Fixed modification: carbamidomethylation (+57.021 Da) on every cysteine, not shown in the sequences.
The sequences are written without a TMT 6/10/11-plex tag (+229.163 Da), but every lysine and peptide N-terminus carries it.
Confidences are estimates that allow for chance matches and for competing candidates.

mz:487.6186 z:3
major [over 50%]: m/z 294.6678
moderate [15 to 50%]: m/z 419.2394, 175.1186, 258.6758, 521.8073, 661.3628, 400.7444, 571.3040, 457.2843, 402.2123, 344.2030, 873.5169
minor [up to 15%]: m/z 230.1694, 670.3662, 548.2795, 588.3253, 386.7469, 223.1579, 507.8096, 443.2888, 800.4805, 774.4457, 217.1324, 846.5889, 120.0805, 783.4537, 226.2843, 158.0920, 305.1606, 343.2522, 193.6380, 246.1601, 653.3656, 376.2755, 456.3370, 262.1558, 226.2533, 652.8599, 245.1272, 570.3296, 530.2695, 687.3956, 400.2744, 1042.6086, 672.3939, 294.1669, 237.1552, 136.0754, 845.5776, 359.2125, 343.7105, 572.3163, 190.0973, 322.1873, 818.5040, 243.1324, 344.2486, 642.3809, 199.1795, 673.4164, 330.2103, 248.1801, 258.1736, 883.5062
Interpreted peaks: y1 175.1186 | y2 322.1873 | y3 419.2394 | y4 548.2795 | y5 661.3628 | y6 774.4457 | y7 873.5169 | b1++ 193.6380 | b2++ 237.1552 | b3 588.3253 | b3++ 294.6678 | b4 687.3956 | b4++ 344.2030 | b5 800.4805 | b5++ 400.7444 | b6++ 457.2843 | b7 1042.6086 | b7++ 521.8073 | b8++ 570.3296 | y1-NH3 158.0920 | y2-NH3 305.1606 | y3-NH3 402.2123 | y4-H2O 530.2695 | b3-NH3 571.3040 | b4-NH3 670.3662 | b5-NH3 783.4537 | int. PF-CO 217.1324 | int. LE 243.1324 | int. PF 245.1272 | imm F 120.0805 | intact tag 230.1694
Potential peptides:
1. RSDVLLEPFR (prob. 0.99)
Modifications: only the fixed ones; Theoretical neutral mass: 1459.8350 Da; Precursor mass error: -0.7 ppm; Share of listed intensity explained: 74%; Bonds covered: 9 of 9; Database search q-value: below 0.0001; From protein: Alpha-methylacyl-CoA racemase (AMACR, Q9UHK6); Neutral mass: 1459.834 Da; Stretches of unproven order: none

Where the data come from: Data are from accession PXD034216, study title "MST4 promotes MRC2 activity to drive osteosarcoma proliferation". Species sampled: Homo sapiens. The digestion used trypsin. Fragment spectra were generated by HCD and measured on Orbitrap Fusion.